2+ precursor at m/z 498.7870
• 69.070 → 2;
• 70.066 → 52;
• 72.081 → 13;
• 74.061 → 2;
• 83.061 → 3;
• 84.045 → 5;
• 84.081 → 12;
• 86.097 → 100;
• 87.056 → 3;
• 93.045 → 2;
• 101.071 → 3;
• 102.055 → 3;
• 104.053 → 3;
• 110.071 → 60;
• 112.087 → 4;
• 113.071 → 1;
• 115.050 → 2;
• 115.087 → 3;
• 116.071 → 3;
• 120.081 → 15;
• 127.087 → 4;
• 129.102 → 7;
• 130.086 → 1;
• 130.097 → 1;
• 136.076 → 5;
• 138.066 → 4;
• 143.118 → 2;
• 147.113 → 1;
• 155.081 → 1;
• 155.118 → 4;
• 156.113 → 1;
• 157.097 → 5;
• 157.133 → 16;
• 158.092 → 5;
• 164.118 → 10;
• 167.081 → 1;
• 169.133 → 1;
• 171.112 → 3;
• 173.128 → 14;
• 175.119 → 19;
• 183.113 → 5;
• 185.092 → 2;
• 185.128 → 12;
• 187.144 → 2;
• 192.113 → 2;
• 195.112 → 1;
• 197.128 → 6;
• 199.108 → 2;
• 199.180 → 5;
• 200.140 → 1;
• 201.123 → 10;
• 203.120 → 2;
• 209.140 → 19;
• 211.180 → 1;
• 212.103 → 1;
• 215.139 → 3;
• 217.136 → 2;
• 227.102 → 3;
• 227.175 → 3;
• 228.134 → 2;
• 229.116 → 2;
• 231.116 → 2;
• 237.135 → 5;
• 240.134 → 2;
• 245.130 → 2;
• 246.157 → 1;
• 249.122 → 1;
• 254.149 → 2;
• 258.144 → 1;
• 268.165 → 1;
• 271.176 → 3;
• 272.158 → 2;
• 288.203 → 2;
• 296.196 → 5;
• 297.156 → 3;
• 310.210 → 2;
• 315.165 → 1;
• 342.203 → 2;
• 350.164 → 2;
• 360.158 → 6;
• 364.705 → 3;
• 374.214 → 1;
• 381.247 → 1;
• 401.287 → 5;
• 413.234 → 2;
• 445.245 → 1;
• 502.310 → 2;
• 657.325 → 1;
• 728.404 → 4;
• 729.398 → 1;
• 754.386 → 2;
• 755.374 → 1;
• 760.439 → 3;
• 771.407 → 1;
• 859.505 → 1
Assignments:
- y1, 175.119
- y2, 288.203
- y3, 401.287
- y6, 760.439
- y7, 859.505
- b2, 237.135
- y1-NH3, 158.092
- y2-NH3, 271.176
- b3-H2O, 350.164
- a2, 209.140
- int LL-CO, 199.180
- int LD-CO, 201.123
- int VM-CO, 203.120
- int ML-CO, 217.136
- int LL, 227.175
- int LD, 229.116
- int VM, 231.116
- int ML, 245.130
- int LDL, 342.203
- int MLD, 360.158
- immonium V, 72.081
- immonium L/I, 86.097
- immonium M, 104.053
- immonium H, 110.071
- immonium R-NH3, 112.087
Proposed sequence: HVMLDLLR (prob. 0.95)
Elemental formula: C44H77N13O11S | Mass error: +0.8 ppm | Precursor neutral mass: 995.559 Da | Order not shown by the fragments: M3-D5

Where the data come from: Proteolysis was carried out with trypsin. Note that fragmentation was by HCD.